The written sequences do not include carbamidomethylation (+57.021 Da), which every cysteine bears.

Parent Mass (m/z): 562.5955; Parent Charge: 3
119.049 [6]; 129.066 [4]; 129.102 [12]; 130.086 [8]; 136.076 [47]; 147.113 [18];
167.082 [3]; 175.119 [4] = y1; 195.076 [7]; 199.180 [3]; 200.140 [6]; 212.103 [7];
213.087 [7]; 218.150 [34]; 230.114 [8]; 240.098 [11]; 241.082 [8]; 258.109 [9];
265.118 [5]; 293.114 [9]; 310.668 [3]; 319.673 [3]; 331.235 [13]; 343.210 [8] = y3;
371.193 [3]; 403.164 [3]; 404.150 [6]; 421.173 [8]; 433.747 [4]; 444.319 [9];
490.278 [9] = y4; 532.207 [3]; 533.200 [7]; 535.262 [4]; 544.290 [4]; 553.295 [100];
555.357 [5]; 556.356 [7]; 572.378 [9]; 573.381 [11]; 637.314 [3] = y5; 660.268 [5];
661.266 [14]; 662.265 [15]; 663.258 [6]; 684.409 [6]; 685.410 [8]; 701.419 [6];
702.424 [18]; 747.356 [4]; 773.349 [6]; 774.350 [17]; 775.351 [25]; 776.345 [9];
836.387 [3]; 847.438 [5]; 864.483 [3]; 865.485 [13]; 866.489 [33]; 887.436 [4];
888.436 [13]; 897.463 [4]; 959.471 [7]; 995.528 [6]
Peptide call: QDHPNIGTDAM(+15.99)FPAR
Chance of being right: 90%
Elemental formula: C71H108N22O24S; Calculated mass: 1684.7628 Da; Error: +1.1 ppm; Intensity explained: 4%; Bonds covered: 4 of 14; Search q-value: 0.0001; Precursor neutral mass: 1684.765 Da
Probable second peptide in the scan: QEYEQLIAK/2 at m/z 561.30, with 147.11 y1, 218.15 y2, 258.11 b2, 331.24 y3, 421.17 b3, 444.32 y4, 572.38 y5, 701.42 y6, 864.48 y7

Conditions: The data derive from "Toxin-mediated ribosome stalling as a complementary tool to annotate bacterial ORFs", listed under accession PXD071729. Sample from Mycobacterium tuberculosis H37Rv. Digestion protease: trypsin. The mass spectrometer was Orbitrap Eclipse.